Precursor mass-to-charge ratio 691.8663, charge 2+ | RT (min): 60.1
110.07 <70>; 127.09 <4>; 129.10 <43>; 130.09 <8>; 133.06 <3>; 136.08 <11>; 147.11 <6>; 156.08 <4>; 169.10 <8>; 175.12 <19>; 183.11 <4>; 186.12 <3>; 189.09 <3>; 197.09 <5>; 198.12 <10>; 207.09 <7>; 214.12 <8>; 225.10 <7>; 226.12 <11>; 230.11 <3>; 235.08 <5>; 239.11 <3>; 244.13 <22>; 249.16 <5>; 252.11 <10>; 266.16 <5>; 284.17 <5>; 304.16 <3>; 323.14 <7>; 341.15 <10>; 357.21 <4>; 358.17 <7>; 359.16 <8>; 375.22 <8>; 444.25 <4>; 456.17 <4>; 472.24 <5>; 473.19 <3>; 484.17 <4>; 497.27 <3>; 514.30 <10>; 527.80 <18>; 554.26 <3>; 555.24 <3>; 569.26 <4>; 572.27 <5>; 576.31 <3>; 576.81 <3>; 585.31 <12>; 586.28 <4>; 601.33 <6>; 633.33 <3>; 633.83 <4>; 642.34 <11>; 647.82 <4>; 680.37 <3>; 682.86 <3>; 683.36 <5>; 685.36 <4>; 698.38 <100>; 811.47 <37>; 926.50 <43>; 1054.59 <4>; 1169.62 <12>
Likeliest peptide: VNN[Deamidated]KDLPSPIER
Confidence in the match: 0.99
Mods: deamidation on N3 | Molecular formula: C59H99N17O21 | Share of listed intensity explained: 57% | Bonds covered: 10 of 11 | Order not fixed by the main ion series: P9-I10
Fragment annotation:
110.07 <70> (?); 127.09 <4> (?); 129.10 <43> (?); 130.09 <8> (?); 133.06 <3> (?); 136.08 <11> (?); 147.11 <6> (?); 156.08 <4> (?); 169.10 <8> (?); 175.12 <19> (y1); 183.11 <4> (?); 186.12 <3> (a2); 189.09 <3> (?); 197.09 <5> (b2-NH3); 198.12 <10> (?); 207.09 <7> (?); 214.12 <8> (b2); 225.10 <7> (?); 226.12 <11> (?); 230.11 <3> (?); 235.08 <5> (?); 239.11 <3> (?); 244.13 <22> (internal N[Deamidated]K); 249.16 <5> (?); 252.11 <10> (?); 266.16 <5> (?); 284.17 <5> (?); 304.16 <3> (y2); 323.14 <7> (?); 341.15 <10> (?); 357.21 <4> (internal KDL); 358.17 <7> (internal NN[Deamidated]K); 359.16 <8> (internal N[Deamidated]KD); 375.22 <8> (?); 444.25 <4> (?); 456.17 <4> (?); 472.24 <5> (internal N[Deamidated]KDL); 473.19 <3> (?); 484.17 <4> (?); 497.27 <3> (y4-NH3); 514.30 <10> (y4); 527.80 <18> (y9²⁺); 554.26 <3> (b5-H2O); 555.24 <3> (b5-NH3); 569.26 <4> (?); 572.27 <5> (b5); 576.31 <3> (y10-H2O²⁺); 576.81 <3> (y10-H2O²⁺ 13C); 585.31 <12> (y10²⁺); 586.28 <4> (?); 601.33 <6> (y5); 633.33 <3> (y11-H2O²⁺); 633.83 <4> (y11-NH3²⁺); 642.34 <11> (y11²⁺); 647.82 <4> (?); 680.37 <3> (y6-H2O); 682.86 <3> (precursor-H2O²⁺); 683.36 <5> (precursor-NH3²⁺); 685.36 <4> (b6); 698.38 <100> (y6); 811.47 <37> (y7); 926.50 <43> (y8); 1054.59 <4> (y9); 1169.62 <12> (y10)

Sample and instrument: Enzyme: trypsin. Spectra from Q Exactive HF, fragmentation method HCD.